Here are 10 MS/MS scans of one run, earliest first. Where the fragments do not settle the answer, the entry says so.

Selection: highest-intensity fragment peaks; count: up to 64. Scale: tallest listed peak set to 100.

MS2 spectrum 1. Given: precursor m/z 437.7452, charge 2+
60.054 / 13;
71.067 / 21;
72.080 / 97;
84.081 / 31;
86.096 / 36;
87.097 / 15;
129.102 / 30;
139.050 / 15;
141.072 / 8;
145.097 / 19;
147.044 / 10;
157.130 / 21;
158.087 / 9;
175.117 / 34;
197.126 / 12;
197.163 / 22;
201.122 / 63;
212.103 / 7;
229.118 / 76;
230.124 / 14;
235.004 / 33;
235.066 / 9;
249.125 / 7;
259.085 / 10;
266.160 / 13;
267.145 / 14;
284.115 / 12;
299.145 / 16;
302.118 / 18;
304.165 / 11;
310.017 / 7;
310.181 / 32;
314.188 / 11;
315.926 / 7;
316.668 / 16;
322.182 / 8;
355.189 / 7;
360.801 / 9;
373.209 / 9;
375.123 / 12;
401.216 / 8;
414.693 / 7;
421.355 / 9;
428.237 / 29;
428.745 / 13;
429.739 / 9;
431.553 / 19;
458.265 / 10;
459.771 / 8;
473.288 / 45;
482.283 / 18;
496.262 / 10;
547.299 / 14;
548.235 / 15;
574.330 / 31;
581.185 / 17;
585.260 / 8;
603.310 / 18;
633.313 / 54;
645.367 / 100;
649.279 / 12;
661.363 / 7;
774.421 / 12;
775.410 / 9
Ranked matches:
1. VEATALNR as its M+1 isotope [0.98]
Explained intensity: 42%
Cleavages seen: 5 of 7
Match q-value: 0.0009
Fragment ions: 72.08 is imm. V, 86.10 is imm. L/I, 175.12 is y1, 201.12 is a2, 229.12 is b2, 230.12 is b2 isotope, 314.19 is y6-H2O^2+, 428.24 is p-H2O^2+, 473.29 is y4, 574.33 is y5, 645.37 is y6, 774.42 is y7

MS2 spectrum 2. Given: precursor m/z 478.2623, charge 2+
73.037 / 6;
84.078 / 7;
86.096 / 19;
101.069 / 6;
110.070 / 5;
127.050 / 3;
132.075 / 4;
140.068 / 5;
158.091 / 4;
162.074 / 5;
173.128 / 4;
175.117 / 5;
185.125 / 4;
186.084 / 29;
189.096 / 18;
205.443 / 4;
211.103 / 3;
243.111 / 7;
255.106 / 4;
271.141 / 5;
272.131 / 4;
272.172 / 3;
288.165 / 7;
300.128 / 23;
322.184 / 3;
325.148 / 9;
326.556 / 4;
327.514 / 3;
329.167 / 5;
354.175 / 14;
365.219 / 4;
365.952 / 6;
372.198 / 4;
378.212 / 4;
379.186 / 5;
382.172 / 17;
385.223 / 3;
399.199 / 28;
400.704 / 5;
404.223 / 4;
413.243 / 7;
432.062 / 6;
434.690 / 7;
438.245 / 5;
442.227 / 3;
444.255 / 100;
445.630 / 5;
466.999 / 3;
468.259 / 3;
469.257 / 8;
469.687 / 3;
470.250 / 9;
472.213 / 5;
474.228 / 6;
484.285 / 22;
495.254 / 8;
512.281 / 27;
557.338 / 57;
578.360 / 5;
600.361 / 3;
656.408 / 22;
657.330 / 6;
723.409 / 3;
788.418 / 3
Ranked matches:
1. GQNVQRPR as its M+1 isotope [0.85]
2. anything else [0.15]
Explained intensity: 21%
Cleavages seen: 5 of 7
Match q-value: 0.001
Fragment ions: 101.07 is imm. Q, 158.09 is a2, 175.12 is y1, 186.08 is b2, 272.13 is a3, 272.17 is y2, 300.13 is b3, 382.17 is b4-NH3, 385.22 is y6^2+, 399.20 is b4, 469.26 is p-NH3^2+

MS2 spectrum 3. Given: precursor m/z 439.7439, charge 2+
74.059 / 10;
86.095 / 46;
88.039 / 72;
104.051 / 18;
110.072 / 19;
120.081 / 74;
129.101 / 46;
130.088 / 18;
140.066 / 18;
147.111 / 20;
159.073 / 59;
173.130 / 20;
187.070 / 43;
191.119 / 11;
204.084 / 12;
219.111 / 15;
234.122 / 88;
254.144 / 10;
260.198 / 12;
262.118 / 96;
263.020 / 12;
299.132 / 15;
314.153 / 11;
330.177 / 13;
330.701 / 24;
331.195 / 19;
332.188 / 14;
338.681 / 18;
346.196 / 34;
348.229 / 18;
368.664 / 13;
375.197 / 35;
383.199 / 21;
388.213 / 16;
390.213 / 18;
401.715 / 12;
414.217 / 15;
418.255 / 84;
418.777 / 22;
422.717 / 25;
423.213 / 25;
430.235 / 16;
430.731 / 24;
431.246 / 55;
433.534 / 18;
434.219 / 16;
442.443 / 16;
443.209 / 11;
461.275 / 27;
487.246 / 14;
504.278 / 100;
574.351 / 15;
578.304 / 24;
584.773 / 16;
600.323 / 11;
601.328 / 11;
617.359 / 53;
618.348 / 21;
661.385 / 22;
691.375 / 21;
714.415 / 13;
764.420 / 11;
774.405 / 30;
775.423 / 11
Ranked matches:
1. NFLGEK[Carbamyl]K [0.85]
2. anything else [0.15]
Explained intensity: 39%
Cleavages seen: 4 of 6
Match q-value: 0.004
Fragment ions: 86.10 is imm. L/I, 120.08 is imm. F, 129.10 is y1-H2O, 130.09 is y1-NH3, 147.11 is y1, 234.12 is a2, 262.12 is b2, 375.20 is b3, 414.22 is b4-H2O, 430.24 is y3-NH3, 430.73 is p-H2O^2+, 487.25 is y4-NH3, 504.28 is y4, 600.32 is y5-NH3, 617.36 is y5, 764.42 is y6

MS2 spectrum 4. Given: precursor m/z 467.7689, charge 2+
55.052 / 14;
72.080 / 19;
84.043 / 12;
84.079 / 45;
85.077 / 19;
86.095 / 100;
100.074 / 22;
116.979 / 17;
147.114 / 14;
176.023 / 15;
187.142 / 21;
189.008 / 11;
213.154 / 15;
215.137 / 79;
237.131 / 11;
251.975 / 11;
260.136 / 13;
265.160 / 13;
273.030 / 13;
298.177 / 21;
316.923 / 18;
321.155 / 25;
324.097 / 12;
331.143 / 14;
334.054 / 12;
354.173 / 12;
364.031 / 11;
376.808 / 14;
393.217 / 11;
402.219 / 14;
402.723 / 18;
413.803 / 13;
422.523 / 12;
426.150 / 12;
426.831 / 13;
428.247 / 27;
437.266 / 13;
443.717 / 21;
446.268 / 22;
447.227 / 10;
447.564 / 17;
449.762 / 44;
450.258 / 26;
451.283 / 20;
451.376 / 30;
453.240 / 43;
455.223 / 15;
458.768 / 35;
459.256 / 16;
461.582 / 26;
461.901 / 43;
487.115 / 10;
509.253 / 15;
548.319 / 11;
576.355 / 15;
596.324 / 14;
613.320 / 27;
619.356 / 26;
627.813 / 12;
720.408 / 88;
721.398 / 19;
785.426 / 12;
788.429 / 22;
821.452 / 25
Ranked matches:
1. LTTAKVMK[Carbamyl] [0.60]
2. LTTAK[Carbamyl]VMK [0.25]
3. anything else [0.15]
Fragment ions for the leading candidate: 72.08 is imm. V, 84.08 is imm. K-NH3, 86.10 is imm. L/I, 187.14 is a2, 215.14 is b2, 298.18 is b3-H2O, 321.16 is y2, 402.22 is y7-H2O^2+, 458.77 is p-H2O^2+, 459.26 is p-NH3^2+, 548.32 is y4, 619.36 is y5, 720.41 is y6, 821.45 is y7

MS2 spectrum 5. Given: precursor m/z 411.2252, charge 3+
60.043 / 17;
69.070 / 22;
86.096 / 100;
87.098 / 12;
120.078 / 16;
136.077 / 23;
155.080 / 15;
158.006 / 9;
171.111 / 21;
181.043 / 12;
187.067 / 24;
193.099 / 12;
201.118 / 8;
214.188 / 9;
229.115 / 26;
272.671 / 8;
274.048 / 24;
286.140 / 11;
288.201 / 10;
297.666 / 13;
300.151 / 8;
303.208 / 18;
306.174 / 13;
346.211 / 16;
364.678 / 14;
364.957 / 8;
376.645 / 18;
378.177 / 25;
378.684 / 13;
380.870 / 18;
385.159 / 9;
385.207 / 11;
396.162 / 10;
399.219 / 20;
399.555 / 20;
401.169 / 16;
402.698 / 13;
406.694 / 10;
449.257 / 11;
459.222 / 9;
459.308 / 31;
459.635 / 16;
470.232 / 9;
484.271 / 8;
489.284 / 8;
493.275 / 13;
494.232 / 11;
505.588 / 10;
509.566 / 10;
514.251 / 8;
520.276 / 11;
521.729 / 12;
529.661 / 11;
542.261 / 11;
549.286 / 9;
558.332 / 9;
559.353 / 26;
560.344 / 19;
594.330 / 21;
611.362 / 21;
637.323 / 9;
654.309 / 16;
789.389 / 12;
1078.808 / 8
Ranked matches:
1. IDAVDASTIK[Carbamyl]R [0.90]
Explained intensity: 31%
Cleavages seen: 7 of 10
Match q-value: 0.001
Fragment ions: 60.04 is imm. S, 86.10 is imm. L/I, 87.10 is imm. L/I isotope, 201.12 is a2, 229.12 is b2, 300.15 is b3, 346.21 is y2, 399.22 is b4, 459.31 is y3, 493.28 is y9-H2O^2+, 514.25 is b5, 520.28 is b10-H2O^2+, 560.34 is y4, 654.31 is b7-H2O

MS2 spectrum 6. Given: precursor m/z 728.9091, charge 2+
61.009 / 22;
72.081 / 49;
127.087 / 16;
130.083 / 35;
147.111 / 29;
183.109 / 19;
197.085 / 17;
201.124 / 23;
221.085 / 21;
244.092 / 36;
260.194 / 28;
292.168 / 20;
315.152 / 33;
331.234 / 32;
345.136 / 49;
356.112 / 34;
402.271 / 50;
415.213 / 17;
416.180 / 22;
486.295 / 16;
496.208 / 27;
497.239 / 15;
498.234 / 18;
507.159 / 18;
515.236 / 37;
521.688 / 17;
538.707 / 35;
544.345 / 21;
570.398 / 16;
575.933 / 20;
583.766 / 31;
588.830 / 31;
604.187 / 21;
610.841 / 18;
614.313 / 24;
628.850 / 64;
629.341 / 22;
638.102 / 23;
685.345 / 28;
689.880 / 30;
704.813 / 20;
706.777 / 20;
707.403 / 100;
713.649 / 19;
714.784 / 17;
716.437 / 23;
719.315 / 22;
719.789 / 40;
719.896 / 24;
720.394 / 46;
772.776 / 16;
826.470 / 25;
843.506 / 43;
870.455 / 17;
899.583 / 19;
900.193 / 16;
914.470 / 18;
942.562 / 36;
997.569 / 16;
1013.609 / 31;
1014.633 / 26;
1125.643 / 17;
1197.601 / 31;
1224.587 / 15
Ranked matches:
1. VTNEAVQK[Carbamyl]AAAALK [0.90]
Explained intensity: 37%
Cleavages seen: 9 of 13
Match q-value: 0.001
Fragment ions: 72.08 is imm. V, 147.11 is y1, 201.12 is b2, 260.19 is y2, 331.23 is y3, 402.27 is y4, 416.18 is int(TNEA), 497.24 is b5-H2O, 515.24 is b5, 544.35 is y6, 614.31 is b6, 628.85 is y12^2+, 719.90 is p-H2O^2+, 720.39 is p-NH3^2+, 826.47 is y8-NH3, 843.51 is y8, 942.56 is y9, 1013.61 is y10, 1125.64 is y11-NH3, 1197.60 is b12

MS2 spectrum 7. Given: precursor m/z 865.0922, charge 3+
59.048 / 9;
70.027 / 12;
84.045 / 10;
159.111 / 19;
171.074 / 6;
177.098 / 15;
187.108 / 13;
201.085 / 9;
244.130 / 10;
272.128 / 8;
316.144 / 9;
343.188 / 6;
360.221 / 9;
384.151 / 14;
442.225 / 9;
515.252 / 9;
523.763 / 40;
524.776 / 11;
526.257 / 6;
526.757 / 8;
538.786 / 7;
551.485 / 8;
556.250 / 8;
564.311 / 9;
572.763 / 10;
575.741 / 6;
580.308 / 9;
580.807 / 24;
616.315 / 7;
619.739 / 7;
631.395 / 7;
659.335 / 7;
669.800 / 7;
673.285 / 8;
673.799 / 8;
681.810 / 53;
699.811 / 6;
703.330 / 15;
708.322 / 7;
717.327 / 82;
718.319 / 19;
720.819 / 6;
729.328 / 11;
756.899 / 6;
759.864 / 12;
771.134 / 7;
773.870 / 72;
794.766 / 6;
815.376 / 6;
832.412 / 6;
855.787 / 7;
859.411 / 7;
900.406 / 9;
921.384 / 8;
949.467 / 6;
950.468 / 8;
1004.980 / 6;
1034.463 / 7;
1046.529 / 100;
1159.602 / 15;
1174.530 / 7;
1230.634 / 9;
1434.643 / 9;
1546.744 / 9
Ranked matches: unassigned

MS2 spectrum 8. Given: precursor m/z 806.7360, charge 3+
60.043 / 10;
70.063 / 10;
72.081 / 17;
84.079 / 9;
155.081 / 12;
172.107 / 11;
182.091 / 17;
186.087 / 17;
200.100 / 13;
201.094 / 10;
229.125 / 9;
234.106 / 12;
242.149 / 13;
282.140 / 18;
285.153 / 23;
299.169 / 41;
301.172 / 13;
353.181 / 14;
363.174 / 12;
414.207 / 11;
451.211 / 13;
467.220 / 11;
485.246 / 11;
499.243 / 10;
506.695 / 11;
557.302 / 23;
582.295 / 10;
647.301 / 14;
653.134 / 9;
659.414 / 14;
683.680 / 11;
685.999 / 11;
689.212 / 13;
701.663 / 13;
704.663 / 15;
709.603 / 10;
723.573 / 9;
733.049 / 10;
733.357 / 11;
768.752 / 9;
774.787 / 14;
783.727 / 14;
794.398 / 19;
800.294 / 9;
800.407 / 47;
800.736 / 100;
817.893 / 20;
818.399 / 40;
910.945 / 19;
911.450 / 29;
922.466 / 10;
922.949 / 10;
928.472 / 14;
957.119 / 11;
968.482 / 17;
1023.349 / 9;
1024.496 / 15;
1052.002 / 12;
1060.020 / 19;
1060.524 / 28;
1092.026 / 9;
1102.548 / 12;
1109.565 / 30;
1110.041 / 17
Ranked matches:
1. QAVANLWIEVEAHHFDPNAQK as its M+1 isotope [0.40]
2. QAVAN[Deamidated]LWIEVEAHHFDPNAQK [0.10]
3. anything else [0.50]
Fragment ions for the leading candidate: 70.06 is imm. P, 72.08 is imm. V, 172.11 is a2, 182.09 is b2-H2O, 186.09 is int(AN), 200.10 is b2, 242.15 is int(AVA), 282.14 is b3-NH3, 285.15 is int(VAN), 299.17 is b3, 353.18 is b4-NH3, 467.22 is b5-NH3, 485.25 is int(ANLW), 557.30 is y5, 647.30 is y11^2+, 800.41 is p-H2O^3+, 800.74 is p-NH3^3+, 817.89 is y14^2+, 818.40 is y14^2+ isotope, 910.95 is y15^2+, 911.45 is y15^2+ isotope, 1024.50 is y17^2+, 1060.02 is y18^2+, 1060.52 is y18^2+ isotope, 1109.57 is y19^2+

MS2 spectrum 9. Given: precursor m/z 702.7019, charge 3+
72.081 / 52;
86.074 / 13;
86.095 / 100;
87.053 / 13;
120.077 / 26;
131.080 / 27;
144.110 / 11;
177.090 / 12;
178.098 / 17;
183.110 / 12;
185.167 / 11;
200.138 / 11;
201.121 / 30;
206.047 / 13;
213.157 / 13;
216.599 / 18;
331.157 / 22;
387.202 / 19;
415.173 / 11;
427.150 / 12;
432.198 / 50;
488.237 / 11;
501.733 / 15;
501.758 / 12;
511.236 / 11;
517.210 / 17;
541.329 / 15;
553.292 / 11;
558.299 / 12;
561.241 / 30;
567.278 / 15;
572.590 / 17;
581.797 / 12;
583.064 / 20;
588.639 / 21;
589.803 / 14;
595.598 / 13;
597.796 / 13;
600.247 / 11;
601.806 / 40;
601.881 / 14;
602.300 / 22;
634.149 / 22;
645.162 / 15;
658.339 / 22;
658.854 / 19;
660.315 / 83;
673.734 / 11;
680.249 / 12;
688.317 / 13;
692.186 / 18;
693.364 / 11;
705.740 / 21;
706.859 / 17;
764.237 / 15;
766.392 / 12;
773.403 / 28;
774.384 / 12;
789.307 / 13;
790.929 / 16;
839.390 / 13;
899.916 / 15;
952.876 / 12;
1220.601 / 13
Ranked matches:
1. SAK[Carbamyl]VFHYGSISLIVEPC[Carbamidomethyl]R [0.25]
2. [Carbamyl]-SAKVFHYGSISLIVEPC[Carbamidomethyl]R [0.10]
3. anything else [0.65]
Fragment ions for the leading candidate: 72.08 is imm. V, 86.10 is imm. L/I, 131.08 is a2, 183.11 is int(SI-H2O), 201.12 is int(SI), 387.20 is y6^2+, 415.17 is y3-NH3, 432.20 is y3, 558.30 is b5-H2O, 561.24 is y4, 601.81 is b11-H2O^2+, 602.30 is b11-NH3^2+, 658.34 is b12-H2O^2+, 660.32 is y5, 773.40 is y6, 1220.60 is b11

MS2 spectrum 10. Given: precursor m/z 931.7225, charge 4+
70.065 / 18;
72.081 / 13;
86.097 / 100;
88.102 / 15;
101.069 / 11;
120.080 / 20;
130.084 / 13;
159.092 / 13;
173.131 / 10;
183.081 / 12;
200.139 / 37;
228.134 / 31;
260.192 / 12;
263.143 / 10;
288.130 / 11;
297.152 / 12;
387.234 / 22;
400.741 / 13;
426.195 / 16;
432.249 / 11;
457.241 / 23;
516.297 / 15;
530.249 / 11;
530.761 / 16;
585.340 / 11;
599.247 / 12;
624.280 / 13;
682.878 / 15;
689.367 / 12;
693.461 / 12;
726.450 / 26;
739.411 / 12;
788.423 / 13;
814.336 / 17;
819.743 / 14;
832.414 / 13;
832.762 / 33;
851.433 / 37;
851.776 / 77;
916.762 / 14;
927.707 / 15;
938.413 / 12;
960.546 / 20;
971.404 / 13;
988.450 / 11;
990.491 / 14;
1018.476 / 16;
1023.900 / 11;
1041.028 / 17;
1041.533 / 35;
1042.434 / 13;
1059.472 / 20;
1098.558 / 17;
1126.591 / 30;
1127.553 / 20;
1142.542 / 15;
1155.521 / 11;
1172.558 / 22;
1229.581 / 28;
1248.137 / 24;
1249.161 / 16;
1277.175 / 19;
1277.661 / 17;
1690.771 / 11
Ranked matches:
1. NIQTC[Carbamidomethyl]LEEALGPFGISDWNS[Formyl]VFWAPHPGGAAIIK [0.20]
2. NIQTC[Carbamidomethyl]LEEALGPFGIS[Formyl]DWNSVFWAPHPGGAAIIK [0.20]
3. anything else [0.60]
Fragment ions for the leading candidate: 70.07 is imm. P, 72.08 is imm. V, 86.10 is imm. L/I, 120.08 is imm. F, 159.09 is imm. W, 200.14 is a2, 228.13 is b2, 260.19 is y2, 457.24 is b4, 516.30 is y11^2+, 682.88 is y13^2+, 726.45 is y8, 832.41 is y23^3+, 851.43 is y24^3+, 851.78 is y24^3+ isotope, 960.55 is y10, 971.40 is b8-NH3, 988.45 is b8, 1041.03 is y19^2+, 1041.53 is y19^2+ isotope, 1042.43 is b9-NH3, 1059.47 is b9, 1155.52 is b10-NH3, 1172.56 is b10, 1229.58 is b11, 1248.14 is y23^2+

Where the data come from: Biological source: Morus alba. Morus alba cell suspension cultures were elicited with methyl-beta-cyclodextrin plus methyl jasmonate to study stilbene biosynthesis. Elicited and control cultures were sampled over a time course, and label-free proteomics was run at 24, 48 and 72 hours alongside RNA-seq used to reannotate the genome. The sample: material: suspension culture cells; extract: total protein, phenol extraction, tryptic digest. The proteins had been digested by trypsin. Instrument = 6550 iFunnel Q-TOF LC/MS; fragmentation = CID.